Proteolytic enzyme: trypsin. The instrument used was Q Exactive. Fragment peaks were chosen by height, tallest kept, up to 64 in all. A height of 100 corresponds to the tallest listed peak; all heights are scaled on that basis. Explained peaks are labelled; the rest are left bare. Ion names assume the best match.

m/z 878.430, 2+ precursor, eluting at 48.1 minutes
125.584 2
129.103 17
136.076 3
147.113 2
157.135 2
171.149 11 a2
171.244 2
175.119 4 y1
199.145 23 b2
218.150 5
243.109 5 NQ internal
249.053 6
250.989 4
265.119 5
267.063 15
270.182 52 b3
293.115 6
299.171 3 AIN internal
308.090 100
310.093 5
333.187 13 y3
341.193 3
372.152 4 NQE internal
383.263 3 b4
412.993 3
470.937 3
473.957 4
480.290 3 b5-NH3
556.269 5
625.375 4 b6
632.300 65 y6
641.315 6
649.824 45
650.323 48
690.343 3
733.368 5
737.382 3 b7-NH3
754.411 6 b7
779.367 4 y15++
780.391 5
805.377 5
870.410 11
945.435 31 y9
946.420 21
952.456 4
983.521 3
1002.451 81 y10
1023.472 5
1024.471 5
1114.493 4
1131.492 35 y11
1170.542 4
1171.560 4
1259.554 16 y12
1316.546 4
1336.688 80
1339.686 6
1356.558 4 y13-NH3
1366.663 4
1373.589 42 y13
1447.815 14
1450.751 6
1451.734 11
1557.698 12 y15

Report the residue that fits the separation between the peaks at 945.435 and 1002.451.
gap=57.016; residue=glycine (G); residue mass=57.021

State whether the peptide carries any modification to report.
No modifications to list.

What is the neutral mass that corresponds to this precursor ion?
1754.845 Da = 2 × (m/z − 1.00728).

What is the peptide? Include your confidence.
VVAINQEGPSEPSDASR
Confidence: almost certain

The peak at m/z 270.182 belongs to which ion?
m/z 270.182: b3, the first 3 residues (VVA), charge 1+.

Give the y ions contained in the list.
y1, y3, y6, y9, y10, y11, y12, y13 and y15.